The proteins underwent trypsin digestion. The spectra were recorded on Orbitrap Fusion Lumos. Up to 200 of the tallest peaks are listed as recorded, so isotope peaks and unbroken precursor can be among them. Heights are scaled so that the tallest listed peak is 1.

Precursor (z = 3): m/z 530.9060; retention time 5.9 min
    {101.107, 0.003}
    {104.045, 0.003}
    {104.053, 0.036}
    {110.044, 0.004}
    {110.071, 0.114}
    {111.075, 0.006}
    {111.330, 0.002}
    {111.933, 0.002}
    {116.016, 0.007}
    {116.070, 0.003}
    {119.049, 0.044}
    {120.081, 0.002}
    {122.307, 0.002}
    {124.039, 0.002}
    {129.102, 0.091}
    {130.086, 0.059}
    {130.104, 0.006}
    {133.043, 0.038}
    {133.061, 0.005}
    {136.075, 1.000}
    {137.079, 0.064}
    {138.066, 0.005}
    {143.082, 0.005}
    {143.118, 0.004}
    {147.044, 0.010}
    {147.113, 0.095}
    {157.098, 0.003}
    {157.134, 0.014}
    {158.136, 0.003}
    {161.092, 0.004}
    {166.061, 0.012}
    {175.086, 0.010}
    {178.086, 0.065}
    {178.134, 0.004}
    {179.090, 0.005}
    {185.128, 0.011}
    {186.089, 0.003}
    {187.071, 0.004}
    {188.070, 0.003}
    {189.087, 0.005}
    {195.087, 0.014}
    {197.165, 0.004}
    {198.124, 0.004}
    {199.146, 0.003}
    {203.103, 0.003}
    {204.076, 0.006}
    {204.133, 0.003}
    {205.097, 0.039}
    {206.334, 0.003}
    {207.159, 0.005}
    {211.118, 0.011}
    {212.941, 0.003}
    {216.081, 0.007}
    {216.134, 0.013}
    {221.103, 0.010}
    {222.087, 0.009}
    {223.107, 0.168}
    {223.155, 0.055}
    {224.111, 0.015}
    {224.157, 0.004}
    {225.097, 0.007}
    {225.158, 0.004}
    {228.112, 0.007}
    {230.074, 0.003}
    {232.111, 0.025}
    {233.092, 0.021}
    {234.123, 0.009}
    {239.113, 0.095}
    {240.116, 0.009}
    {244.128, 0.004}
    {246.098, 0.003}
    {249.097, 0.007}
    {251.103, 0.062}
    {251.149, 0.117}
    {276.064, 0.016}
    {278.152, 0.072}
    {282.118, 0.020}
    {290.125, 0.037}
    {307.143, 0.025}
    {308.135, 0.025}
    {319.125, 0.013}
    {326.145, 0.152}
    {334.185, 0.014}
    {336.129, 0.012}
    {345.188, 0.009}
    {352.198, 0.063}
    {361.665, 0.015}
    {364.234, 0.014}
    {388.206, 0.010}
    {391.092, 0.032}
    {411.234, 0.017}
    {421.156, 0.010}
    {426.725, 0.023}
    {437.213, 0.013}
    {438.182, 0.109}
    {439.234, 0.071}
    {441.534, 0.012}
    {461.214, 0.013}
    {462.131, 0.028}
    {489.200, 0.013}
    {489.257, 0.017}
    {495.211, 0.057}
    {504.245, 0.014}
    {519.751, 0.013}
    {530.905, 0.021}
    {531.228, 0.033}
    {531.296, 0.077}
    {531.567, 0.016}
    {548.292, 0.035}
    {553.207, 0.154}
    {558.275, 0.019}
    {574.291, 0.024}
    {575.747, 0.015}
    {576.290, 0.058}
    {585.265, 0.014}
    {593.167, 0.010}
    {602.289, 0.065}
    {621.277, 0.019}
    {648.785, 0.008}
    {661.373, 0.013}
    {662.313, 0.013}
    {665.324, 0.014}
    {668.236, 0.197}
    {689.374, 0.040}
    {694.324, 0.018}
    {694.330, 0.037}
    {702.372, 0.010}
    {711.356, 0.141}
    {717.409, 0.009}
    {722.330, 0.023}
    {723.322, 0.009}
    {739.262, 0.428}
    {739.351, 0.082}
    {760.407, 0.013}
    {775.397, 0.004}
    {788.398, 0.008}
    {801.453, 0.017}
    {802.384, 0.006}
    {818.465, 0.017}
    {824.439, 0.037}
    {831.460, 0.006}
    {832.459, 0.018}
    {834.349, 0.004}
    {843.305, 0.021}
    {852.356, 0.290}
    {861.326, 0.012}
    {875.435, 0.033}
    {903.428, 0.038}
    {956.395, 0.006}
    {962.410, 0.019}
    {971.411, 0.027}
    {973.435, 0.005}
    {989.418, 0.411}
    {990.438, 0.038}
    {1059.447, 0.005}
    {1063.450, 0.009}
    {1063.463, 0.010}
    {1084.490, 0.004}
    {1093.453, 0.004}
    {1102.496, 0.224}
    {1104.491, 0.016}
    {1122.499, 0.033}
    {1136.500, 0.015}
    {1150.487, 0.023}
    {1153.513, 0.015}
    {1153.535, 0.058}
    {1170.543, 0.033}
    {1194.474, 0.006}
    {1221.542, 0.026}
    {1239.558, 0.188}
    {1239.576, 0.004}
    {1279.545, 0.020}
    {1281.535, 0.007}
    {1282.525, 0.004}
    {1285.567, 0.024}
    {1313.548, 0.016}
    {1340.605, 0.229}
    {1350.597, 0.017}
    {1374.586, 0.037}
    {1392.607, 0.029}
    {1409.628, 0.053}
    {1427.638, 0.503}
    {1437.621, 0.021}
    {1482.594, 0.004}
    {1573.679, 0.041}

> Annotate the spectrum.
147.113 = y1; 278.152 = y2; 438.182 = y3; 553.207 = y4; 668.236 = y5; 852.356 = y7; 989.418 = y8; 495.211 = y8²⁺; 1102.496 = y9; 1239.558 = y10; 1340.605 = y11; 1427.638 = y12; 251.103 = b2; 602.289 = b5; 739.351 = b6; 426.725 = b7²⁺; 519.751 = b9²⁺; 1153.535 = b10; 1313.548 = b11; 129.102 = y1-H2O; 130.086 = y1-NH3; 421.156 = y3-NH3; 834.349 = y7-H2O; 971.411 = y8-H2O; 1084.490 = y9-H2O; 1221.542 = y10-H2O; 1409.628 = y12-H2O; 233.092 = b2-H2O; 223.107 = a2; 711.356 = a6; 1285.567 = a11; 530.905 = precursor³⁺; 157.134 = int LA-CO; 161.092 = int ST-CO; 185.128 = int LA; 187.071 = int AD; 189.087 = int ST; 211.118 = int TH-CO; 221.103 = int TH-H2O; 223.155 = int HL-CO; 239.113 = int TH; 251.149 = int HL; 276.064 = int DC[Carbamidomethyl]; 308.135 = int STH-H2O; 326.145 = int STH; 334.185 = int THL-H2O; 352.198 = int THL; 364.234 = int LHL; 388.206 = int HLH; 391.092 = int DDC[Carbamidomethyl]; 437.213 = int HLAD; 462.131 = int ADDC[Carbamidomethyl]; 489.257 = int THLH; 101.107 = imm K; 104.053 = imm M; 110.071 = imm H; 133.043 = imm C(cam); 136.075 = imm Y; 111.075 = imm H iso1; 130.104 = y1-H2O iso1; 137.079 = imm Y iso1; 158.136 = int LA-CO iso1; 224.111 = a2 iso1; 224.157 = int HL-CO iso1; 240.116 = int TH iso1

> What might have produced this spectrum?
YSTHLHLADDC[Carbamidomethyl]MK (99%)

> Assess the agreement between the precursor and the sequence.
theoretical_mz=530.9062; error=-0.3 ppm.

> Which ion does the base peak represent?
The m/z 136.075 peak is imm Y, meaning the immonium ion of tyrosine.

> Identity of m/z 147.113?
m/z 147.113 is assigned as y1, that is, the last residue (K), charge 1+.

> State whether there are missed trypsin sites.
Missed sites: 0.